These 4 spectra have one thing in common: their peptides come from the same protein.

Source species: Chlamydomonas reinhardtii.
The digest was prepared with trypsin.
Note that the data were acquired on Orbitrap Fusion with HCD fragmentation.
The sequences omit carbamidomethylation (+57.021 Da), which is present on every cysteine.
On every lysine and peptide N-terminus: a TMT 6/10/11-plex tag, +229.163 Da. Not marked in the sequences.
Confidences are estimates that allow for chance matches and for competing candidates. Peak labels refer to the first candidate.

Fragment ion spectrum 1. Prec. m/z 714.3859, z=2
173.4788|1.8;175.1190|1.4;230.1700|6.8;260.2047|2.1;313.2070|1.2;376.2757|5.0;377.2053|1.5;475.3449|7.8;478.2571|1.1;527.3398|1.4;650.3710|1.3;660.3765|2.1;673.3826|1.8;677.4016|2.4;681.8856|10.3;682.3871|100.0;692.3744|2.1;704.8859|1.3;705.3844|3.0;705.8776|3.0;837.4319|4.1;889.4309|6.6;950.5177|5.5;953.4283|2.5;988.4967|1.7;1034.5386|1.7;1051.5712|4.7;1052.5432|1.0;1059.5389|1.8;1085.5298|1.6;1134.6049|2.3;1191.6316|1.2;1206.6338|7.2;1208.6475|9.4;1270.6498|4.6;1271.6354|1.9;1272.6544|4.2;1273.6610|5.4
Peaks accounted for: 376.2757 [y1 +K]; 475.3449 [y2 +V]; 677.4016 [y4 +SD]; 837.4319 [y5 +C]; 950.5177 [y6 +I]; 1051.5712 [y7 +T]; 377.2053 [b1 +M(ox)]; 478.2571 [b2 +T]; 953.4283 [b6]; 660.3765 [y4-NH3]; 1034.5386 [y7-NH3]; 527.3398 [b3-CH4SO]; 889.4309 [b6-CH4SO]; 988.4967 [b7-CH4SO]; 682.3871 [prec-CH4SO++]; 705.3844 [prec-H2O++]; 705.8776 [prec-NH3++]; 230.1700 [cleaved tag]
Top candidate: M(ox)TICSDVK, almost certain, 99%

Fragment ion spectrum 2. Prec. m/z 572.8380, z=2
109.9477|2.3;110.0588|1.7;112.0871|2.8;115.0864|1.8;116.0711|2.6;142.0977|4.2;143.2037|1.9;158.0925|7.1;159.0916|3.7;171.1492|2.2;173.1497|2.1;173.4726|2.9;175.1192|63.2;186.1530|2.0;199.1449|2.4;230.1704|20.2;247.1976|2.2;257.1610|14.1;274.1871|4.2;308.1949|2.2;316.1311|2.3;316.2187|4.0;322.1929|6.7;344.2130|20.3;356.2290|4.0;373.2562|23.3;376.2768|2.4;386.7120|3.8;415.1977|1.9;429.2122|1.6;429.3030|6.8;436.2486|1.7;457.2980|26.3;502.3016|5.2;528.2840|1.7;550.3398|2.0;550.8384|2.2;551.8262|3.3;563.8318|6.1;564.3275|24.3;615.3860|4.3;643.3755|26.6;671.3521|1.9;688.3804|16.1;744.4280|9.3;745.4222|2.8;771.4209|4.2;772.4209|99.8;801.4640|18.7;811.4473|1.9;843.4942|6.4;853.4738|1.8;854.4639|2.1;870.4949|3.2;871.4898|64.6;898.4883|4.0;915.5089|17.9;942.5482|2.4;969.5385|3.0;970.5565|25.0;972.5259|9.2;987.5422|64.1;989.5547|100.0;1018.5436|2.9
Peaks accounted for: 175.1192 [y1 +R]; 274.1871 [y2 +V]; 373.2562 [y3 +V]; 502.3016 [y4 +E]; 688.3804 [y5 +W]; 801.4640 [y6 +L]; 344.2130 [b1 +N]; 457.2980 [b2 +L]; 643.3755 [b3 +W]; 772.4209 [b4 +E]; 871.4898 [b5 +V]; 970.5565 [b6 +V]; 158.0925 [y1-NH3]; 257.1610 [y2-NH3]; 356.2290 [y3-NH3]; 671.3521 [y5-NH3]; 853.4738 [b5-H2O]; 854.4639 [b5-NH3]; 316.2187 [a1]; 429.3030 [a2]; 615.3860 [a3]; 744.4280 [a4]; 843.4942 [a5]; 563.8318 [prec-H2O++]; 564.3275 [prec-NH3++]; 171.1492 [int. VV-CO]; 199.1449 [int. VV]; 316.1311 [int. WE]; 415.1977 [int. WEV]; 429.2122 [int. LWE]; 528.2840 [int. LWEV]; 112.0871 [imm R-NH3]; 159.0916 [imm W]; 230.1704 [cleaved tag]
Top candidate: NLWEVVR, almost certain, 99%

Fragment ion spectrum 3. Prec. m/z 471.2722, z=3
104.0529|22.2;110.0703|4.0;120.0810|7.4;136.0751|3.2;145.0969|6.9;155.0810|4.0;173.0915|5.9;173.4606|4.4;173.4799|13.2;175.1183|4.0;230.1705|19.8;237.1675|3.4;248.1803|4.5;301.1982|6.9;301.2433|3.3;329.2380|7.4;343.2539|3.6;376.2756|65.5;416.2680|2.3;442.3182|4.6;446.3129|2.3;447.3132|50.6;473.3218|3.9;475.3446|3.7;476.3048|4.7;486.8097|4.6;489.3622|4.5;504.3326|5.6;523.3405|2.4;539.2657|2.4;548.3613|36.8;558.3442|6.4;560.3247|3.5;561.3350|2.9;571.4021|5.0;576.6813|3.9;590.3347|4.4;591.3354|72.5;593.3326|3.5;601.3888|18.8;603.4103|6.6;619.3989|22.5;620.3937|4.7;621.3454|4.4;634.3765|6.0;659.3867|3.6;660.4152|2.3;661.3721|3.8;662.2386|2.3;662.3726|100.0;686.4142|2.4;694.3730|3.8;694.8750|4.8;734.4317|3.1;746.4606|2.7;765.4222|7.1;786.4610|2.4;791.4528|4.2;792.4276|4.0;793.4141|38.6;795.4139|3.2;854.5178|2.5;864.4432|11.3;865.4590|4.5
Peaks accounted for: 376.2756 [y1 +K]; 447.3132 [y2 +A]; 548.3613 [y3 +T]; 619.3989 [y4 +A]; 329.2380 [b1 +V]; 476.3048 [b2 +F]; 591.3354 [b3 +D]; 662.3726 [b4 +A]; 793.4141 [b5 +M]; 864.4432 [b6 +A]; 601.3888 [y4-H2O]; 301.1982 [y4-H2O++]; 301.2433 [a1]; 634.3765 [a4]; 765.4222 [a5]; 145.0969 [int. AT-CO]; 155.0810 [int. AT-H2O]; 173.0915 [int. AT]; 104.0529 [imm M]; 120.0810 [imm F]; 230.1705 [cleaved tag]
Top candidate: VFDAMATAK, almost certain, 99%

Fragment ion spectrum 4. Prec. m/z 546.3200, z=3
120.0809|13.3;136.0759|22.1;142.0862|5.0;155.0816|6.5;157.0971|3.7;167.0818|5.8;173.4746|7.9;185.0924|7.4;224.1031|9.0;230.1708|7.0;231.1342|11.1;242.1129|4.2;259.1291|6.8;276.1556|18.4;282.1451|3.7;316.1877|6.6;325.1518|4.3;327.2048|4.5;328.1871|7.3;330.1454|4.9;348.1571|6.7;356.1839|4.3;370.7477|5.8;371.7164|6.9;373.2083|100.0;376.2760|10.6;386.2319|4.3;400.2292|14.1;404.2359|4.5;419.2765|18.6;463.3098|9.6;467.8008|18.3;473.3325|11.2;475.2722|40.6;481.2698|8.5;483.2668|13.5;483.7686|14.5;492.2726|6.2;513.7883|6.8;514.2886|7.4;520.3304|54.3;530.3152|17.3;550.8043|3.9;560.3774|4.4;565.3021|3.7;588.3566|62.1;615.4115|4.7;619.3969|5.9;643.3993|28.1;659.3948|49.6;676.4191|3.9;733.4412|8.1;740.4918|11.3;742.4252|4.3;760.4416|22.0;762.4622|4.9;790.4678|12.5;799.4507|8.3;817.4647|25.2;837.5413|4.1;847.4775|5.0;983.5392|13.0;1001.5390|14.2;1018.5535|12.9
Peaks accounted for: 376.2760 [y1 +K]; 463.3098 [y2 +S]; 520.3304 [y3 +G]; 619.3969 [y4 +V]; 676.4191 [y5 +G]; 733.4412 [y6 +G]; 847.4775 [y7 +N]; 530.3152 [b3 +SVN]; 643.3993 [b4 +L]; 790.4678 [b5 +F]; 1018.5535 [b8 +NGG]; 659.3948 [y5-NH3]; 327.2048 [int. VNL]; 120.0809 [imm F]; 230.1708 [cleaved tag]
Top candidate: SVNLFNGGVGSK, almost certain, 99%

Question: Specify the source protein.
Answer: ABC transporter domain-containing protein (CHLRE_14g618400v5, A0A2K3CXR7).

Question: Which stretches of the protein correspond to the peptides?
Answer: MTICSDVK (291-298), SVNLFNGGVGSK (836-847), NLWEVVR (889-895), VFDAMATAK (994-1002).

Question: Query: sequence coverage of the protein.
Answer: Residues covered: 36; residues in the protein: 1034; coverage: 3%.